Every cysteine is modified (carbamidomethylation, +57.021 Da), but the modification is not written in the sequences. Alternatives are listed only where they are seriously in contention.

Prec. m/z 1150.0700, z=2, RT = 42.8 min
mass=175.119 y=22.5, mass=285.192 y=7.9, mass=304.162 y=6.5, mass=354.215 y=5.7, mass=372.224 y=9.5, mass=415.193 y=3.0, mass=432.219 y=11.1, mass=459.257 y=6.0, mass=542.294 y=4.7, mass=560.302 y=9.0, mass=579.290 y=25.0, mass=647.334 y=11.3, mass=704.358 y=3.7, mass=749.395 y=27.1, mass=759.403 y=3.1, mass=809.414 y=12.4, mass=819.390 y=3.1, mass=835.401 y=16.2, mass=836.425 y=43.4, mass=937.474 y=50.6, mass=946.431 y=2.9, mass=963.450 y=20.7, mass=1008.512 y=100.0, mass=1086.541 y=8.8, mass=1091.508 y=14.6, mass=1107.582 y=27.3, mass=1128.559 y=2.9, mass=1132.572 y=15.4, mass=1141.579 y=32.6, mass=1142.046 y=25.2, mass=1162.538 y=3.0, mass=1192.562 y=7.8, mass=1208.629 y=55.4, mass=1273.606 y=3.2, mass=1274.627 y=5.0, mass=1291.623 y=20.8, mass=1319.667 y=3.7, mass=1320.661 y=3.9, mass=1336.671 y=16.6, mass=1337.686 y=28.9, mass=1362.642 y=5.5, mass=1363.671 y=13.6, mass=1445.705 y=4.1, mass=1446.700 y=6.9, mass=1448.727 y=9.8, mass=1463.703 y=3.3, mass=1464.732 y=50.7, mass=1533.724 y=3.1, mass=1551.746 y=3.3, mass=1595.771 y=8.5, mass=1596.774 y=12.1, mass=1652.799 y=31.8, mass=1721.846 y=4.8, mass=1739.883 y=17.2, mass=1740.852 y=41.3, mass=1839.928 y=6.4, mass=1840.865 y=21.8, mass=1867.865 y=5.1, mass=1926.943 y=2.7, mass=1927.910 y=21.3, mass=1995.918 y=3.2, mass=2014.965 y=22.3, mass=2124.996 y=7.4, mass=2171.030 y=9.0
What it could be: {"KGVSSTSGMQQTVATSGLFQER": "99%"}
Mods: none
Chemical formula: C95H159N29O35S
Calculated monoisotopic mass: 2298.1274 Da
Error: -0.9 ppm
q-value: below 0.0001
Measured neutral mass: 2298.125 Da
Order not shown by the fragments: G2-V3, G17-L18
Fragment ions: 175.119 y1; 285.192 b3; 304.162 y2; 354.215 b4-H2O; 372.224 b4; 415.193 y3-NH3; 432.219 y3; 459.257 b5; 542.294 b6-H2O; 560.302 b6; 579.290 y4; 647.334 b7; 704.358 b8; 749.395 y6; 819.390 y7-NH3; 835.401 b9; 836.425 y7; 937.474 y8; 946.431 b10-NH3; 963.450 b10; 1008.512 y9; 1091.508 b11; 1107.582 y10; 1141.579 prec-NH3²⁺; 1192.562 b12; 1208.629 y11; 1273.606 b13-H2O; 1274.627 b13-NH3; 1291.623 b13; 1319.667 y12-NH3; 1320.661 y12-NH3+i; 1336.671 y12; 1362.642 b14; 1445.705 b15-H2O; 1446.700 b15-NH3; 1463.703 b15; 1464.732 y13; 1533.724 b16-NH3; 1595.771 y14; 1596.774 y14+i; 1652.799 y15; 1721.846 y16-H2O; 1840.865 y17; 1927.910 y18; 2014.965 y19; 2124.996 b21; 2171.030 y21

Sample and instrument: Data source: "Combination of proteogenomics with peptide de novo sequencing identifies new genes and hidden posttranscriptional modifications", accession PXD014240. Organism: Sordaria macrospora. The protease here was trypsin.